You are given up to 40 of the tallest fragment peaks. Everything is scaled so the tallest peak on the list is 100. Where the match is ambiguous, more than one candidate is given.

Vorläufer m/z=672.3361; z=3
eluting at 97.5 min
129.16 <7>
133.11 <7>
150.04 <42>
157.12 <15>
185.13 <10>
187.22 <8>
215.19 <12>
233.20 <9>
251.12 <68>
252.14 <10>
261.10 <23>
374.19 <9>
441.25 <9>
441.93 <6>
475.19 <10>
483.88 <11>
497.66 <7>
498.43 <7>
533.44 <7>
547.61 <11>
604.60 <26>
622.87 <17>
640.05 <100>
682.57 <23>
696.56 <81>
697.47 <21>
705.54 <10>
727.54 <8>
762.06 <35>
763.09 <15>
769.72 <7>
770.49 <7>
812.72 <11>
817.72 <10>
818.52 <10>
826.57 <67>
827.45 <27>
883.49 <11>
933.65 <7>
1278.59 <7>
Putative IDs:
- ALKDNHSDIVNAIMELTM - 0.99
Monoisotopic mass: 2013.9863 Da
Share of listed intensity explained: 66%
Bond coverage: 11 of 17
Organism: Mus musculus
Order not shown by the fragments: A1-L2, K3-D8
Peaks accounted for:
129.16 <7> none
133.11 <7> none
150.04 <42> y1
157.12 <15> a2 or b3(2+)
185.13 <10> b2
187.22 <8> none
215.19 <12> none
233.20 <9> y2-H2O
251.12 <68> y2
252.14 <10> none
261.10 <23> none
374.19 <9> none
441.25 <9> b8(2+)
441.93 <6> none
475.19 <10> y4-H2O
483.88 <11> none
497.66 <7> b9(2+)
498.43 <7> none
533.44 <7> none
547.61 <11> b10(2+)
604.60 <26> b11(2+)
622.87 <17> b17(3+)
640.05 <100> b12(2+)
682.57 <23> none
696.56 <81> b13(2+)
697.47 <21> none
705.54 <10> none
727.54 <8> none
762.06 <35> b14(2+)
763.09 <15> none
769.72 <7> none
770.49 <7> none
812.72 <11> none
817.72 <10> none
818.52 <10> none
826.57 <67> b15(2+)
827.45 <27> none
883.49 <11> none
933.65 <7> b17(2+)
1278.59 <7> b12

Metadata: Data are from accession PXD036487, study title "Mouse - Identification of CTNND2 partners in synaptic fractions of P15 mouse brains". The sample was prepared from Mus musculus. The sample: strain: Swiss; material: brain synaptic membrane fraction; time: postnatal day 15. The protease used was trypsin. Instrument: Orbitrap Fusion (fragmentation by HCD). Fragment m/z values are accurate only to about 0.5.